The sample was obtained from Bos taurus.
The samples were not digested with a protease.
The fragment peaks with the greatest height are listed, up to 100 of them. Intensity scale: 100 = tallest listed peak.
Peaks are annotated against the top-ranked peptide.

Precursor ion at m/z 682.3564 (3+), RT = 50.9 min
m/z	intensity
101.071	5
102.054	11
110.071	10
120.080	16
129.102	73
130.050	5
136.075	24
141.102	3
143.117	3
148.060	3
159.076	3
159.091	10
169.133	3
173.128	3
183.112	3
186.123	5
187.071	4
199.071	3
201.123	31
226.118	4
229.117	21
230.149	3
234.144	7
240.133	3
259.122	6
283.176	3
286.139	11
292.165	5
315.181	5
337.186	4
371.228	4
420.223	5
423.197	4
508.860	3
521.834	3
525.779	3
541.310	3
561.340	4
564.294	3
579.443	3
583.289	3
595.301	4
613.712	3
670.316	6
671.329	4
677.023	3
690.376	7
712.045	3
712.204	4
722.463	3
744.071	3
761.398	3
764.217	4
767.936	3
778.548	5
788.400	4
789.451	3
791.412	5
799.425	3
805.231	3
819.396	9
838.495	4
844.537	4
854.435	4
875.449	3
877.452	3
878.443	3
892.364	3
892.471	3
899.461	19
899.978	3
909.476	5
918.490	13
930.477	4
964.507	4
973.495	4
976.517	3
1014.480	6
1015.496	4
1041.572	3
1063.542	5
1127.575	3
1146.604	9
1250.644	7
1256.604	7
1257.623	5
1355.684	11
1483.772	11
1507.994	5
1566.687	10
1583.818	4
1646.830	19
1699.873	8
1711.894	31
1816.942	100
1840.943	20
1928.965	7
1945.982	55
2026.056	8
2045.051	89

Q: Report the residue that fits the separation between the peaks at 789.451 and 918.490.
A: Observed 129.039, residue mass 129.043, matched to glutamate (E).

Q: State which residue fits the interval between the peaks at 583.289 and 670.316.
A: That is a gap of 87.027, so it matches serine (S) (residue mass 87.032).

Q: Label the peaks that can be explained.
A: y2 234.144, y3 420.223, y4 583.289, y5 670.316, y7 899.461, y8 1014.480, y9 1127.575, y9^2 564.294, y10 1256.604, y11 1355.684, y12 1483.772, y13 1646.830, y15 1816.942, y16 1945.982, y16^2 973.495, b2 229.117, b3 286.139, b6 690.376, b7 789.451, b8 918.490, b10 1146.604, y15-H2O^2 899.978, y16-NH3 1928.965, b6-NH3^2 337.186, a2 201.123, p 2045.051, internal EG-CO 159.076, internal EG 187.071, internal TK 230.149, internal YK 292.165, internal WK 315.181, immonium E 102.054, immonium Y 136.075, immonium W 159.091

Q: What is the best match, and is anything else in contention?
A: VEGLYKVELDTKSYWKS
Certainty: confident
Could also be: nothing close

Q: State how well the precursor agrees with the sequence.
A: The theoretical value, m/z 682.3578, yields a relative error of -2.1 ppm.

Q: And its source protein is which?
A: Transthyretin (TTR, O46375), residues 85 to 101.

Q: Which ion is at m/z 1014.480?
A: The signal at m/z 1014.480 is annotated y8: the last 8 residues (DTKSYWKS), charge 1+.